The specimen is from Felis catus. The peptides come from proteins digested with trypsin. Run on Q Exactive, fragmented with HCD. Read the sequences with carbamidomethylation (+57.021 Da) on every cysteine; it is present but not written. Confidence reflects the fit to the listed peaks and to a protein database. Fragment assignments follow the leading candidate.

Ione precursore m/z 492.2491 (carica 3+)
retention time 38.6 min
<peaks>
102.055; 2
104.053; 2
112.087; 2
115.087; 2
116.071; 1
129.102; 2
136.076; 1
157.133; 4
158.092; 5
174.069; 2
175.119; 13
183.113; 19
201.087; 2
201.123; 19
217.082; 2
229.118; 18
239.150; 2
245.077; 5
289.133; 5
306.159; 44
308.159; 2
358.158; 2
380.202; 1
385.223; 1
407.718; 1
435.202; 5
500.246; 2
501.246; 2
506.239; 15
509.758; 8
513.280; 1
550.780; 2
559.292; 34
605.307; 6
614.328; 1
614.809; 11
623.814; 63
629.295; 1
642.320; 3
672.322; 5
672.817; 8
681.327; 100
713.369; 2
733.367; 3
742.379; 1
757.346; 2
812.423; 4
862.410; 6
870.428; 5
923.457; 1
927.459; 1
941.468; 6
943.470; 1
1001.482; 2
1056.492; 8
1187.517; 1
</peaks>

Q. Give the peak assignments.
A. 102.055 = immonium E | 104.053 = immonium M | 112.087 = immonium R-NH3 | 158.092 = y1-NH3 | 175.119 = y1 | 201.087 = int(AE) | 201.123 = a2 | 217.082 = int(DE-CO) | 229.118 = b2 | 245.077 = int(DE) | 289.133 = y2-NH3 | 306.159 = y2 | 358.158 = b3 | 435.202 = y3 | 500.246 = int(DEVR) | 501.246 = y8-NH3^2 | 506.239 = y4 | 509.758 = y8^2 | 513.280 = int(VREQ) | 550.780 = y9-NH3^2 | 559.292 = y9^2 | 605.307 = y5 | 614.809 = y10-H2O^2 | 623.814 = y10^2 | 672.322 = y11-H2O^2 | 672.817 = y11-NH3^2 | 681.327 = y11^2 | 733.367 = y6 | 742.379 = b6 | 862.410 = y7 | 870.428 = b7 | 1001.482 = y8-NH3

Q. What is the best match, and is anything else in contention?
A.
1) LDEVREQVAEMR, probability 0.99

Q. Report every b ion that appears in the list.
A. b2, b3, b6 and b7.

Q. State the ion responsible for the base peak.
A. At m/z 681.327 the ion is y11^2, which denotes the last 11 residues (DEVREQVAEMR), charge 2+.

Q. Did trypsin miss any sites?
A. 1 missed, following R5.